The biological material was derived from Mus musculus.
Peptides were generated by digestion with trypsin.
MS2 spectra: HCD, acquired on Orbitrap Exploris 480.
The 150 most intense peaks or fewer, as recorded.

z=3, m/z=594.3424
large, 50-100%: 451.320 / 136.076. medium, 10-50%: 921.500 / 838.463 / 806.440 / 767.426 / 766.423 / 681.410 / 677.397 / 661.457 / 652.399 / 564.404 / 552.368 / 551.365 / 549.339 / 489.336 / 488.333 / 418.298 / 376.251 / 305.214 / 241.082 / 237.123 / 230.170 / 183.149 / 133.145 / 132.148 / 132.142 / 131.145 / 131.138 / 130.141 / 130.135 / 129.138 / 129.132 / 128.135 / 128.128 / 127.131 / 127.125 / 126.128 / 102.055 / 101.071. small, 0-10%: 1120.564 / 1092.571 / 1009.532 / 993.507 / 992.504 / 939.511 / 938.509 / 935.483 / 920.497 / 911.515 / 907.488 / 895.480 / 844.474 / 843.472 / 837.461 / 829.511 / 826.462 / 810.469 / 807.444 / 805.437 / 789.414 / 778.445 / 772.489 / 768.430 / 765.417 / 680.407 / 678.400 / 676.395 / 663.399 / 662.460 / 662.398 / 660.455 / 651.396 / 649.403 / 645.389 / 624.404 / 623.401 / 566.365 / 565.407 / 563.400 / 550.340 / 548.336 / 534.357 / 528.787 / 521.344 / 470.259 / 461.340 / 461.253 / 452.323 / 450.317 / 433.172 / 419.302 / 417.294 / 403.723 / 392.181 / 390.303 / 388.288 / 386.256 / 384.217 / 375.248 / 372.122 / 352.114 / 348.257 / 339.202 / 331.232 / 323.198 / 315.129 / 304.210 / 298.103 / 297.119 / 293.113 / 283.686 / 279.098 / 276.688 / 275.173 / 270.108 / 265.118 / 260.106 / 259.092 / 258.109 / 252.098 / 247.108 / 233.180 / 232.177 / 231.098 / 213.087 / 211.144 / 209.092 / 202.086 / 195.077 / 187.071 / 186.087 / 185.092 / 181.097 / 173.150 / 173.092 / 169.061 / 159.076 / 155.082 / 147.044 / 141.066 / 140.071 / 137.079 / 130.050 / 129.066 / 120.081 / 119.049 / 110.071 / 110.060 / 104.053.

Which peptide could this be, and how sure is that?
[TMTpro]-IMQEEGQPLK[TMTpro]
Match confidence: 0.99
Other contenders: none in contention

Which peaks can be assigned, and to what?
451.320 (y1) | 564.404 (y2) | 661.457 (y3) | 331.232 (y3^2+) | 418.298 (b1) | 549.339 (b2) | 677.397 (b3) | 806.440 (b4) | 935.483 (b5) | 992.504 (b6) | 1120.564 (b7) | 772.489 (y4-NH3) | 829.511 (y5-NH3) | 789.414 (b4-NH3) | 390.303 (a1) | 521.344 (a2) | 649.403 (a3) | 778.445 (a4) | 907.488 (a5) | 1092.571 (a7) | 297.119 (int(EGQ-H2O)) | 315.129 (int(EGQ)) | 339.202 (int(QPL)) | 101.071 (imm(Q)) | 102.055 (imm(E)) | 104.053 (imm(M)) | 305.214 (whole tag) | 126.128 (reporter ion) | 127.125 (reporter ion) | 127.131 (reporter ion) | 128.128 (reporter ion) | 128.135 (reporter ion) | 129.132 (reporter ion) | 129.138 (reporter ion) | 130.135 (reporter ion) | 130.141 (reporter ion) | 131.138 (reporter ion) | 131.145 (reporter ion) | 132.142 (reporter ion) | 132.148 (reporter ion) | 133.145 (reporter ion) | 419.302 (b1 M+1) | 452.323 (y1 M+1) | 550.340 (b2 M+1) | 565.407 (y2 M+1) | 662.460 (y3 M+1) | 678.400 (b3 M+1) | 807.444 (b4 M+1) | 993.507 (b6 M+1)

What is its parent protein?
PAT complex subunit CCDC47 (Ccdc47, Q9D024), residues 342 to 351.

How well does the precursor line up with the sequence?
The mass error is +0.2 ppm, as the calculated m/z is 594.3423.

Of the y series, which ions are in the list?
y1, y2 and y3.